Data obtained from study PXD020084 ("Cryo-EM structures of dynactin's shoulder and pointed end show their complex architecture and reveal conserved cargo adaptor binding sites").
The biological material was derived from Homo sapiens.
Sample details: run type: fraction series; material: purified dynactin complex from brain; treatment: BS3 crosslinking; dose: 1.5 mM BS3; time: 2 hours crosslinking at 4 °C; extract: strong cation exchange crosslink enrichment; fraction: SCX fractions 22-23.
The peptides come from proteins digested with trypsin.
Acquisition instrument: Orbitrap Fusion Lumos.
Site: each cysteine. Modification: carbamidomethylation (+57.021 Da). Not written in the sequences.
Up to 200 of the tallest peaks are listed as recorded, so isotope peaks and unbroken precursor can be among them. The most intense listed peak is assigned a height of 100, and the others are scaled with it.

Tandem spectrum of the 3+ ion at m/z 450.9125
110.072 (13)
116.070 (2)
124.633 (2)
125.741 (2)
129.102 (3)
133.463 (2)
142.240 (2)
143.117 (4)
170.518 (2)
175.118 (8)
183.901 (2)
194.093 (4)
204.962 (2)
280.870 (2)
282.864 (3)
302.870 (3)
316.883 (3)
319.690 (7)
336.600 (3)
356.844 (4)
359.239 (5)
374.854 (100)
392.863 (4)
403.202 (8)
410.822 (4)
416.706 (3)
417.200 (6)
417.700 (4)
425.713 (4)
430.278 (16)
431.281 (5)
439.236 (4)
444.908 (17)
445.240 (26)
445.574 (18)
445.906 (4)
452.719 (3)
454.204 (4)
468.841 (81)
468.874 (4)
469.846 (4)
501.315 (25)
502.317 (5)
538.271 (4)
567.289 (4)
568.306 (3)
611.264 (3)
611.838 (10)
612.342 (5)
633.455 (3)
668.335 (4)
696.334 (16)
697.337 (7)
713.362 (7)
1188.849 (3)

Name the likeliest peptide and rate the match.
QGERLEHAAALR - confident, 99%

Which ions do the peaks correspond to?
445.240 precursor-17^3 | 501.315 y5 | 445.574 precursor-17^3+i | 444.908 precursor-18^3 | 430.278 y4 | 696.334 b6-17 | 110.072 immonium H | 611.838 y11^2 | 175.118 y1 | 319.690 y6^2 | 713.362 b6 | 697.337 b6-17+i | 417.200 b7-17^2 | 502.317 y5+i | 431.281 y4+i | 612.342 y11^2+i | 359.239 y3 | 445.906 precursor-17^3+2i | 454.204 b4-17 | 417.700 b7-17^2+i | 567.289 b5-17 | 425.713 b7^2 | 416.706 b7-18^2 | 452.719 b8-17^2

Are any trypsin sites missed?
1; cleavage was missed after R4.

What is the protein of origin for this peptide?
GRIP1-associated protein 1 (GRIPAP1, Q4V328), residues 300 to 311.

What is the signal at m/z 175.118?
m/z 175.118 corresponds to y1, i.e. the last residue (R), charge 1+.